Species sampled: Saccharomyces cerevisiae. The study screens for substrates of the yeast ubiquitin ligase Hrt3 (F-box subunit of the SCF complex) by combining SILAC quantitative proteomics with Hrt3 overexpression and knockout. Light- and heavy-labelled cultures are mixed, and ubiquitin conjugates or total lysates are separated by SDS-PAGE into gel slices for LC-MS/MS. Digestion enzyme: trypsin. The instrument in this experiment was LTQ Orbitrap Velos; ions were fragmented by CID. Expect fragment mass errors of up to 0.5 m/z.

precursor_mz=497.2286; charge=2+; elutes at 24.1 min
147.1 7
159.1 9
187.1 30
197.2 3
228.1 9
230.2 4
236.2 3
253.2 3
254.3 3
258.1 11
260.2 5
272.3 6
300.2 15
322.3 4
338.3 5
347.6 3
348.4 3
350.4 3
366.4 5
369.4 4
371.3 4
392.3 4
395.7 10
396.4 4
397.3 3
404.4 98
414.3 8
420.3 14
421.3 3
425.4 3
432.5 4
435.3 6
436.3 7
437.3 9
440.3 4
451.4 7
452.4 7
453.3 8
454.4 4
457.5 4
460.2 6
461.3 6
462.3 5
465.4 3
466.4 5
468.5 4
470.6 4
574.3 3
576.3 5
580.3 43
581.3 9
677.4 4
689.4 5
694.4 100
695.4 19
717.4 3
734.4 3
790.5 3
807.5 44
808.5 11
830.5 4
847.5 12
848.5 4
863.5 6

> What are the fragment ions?
147.1 -> y1, 159.1 -> a2, 187.1 -> b2, 260.2 -> y2, 272.3 -> a3, 300.2 -> b3, 404.4 -> y6^2, 414.3 -> b4, 420.3 -> y3, 421.3 -> y3 iso1, 574.3 -> b5, 580.3 -> y4, 581.3 -> y4 iso1, 694.4 -> y5, 695.4 -> y5 iso1, 734.4 -> b6, 790.5 -> y6-NH3, 807.5 -> y6, 808.5 -> y6 iso1, 830.5 -> b7-NH3, 847.5 -> b7, 848.5 -> b7 iso1

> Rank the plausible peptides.
GEINC[Carbamidomethyl]C[Carbamidomethyl]LK
How sure: 99%

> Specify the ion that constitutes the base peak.
mz=694.4; ion=y5; description=the last 5 residues (NCCLK), charge 1+

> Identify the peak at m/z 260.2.
That's y2 at m/z 260.2, in other words the last 2 residues (LK), charge 1+.

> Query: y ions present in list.
y1, y2, y3, y4, y5 and y6.

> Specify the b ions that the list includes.
b2, b3, b4, b5, b6 and b7.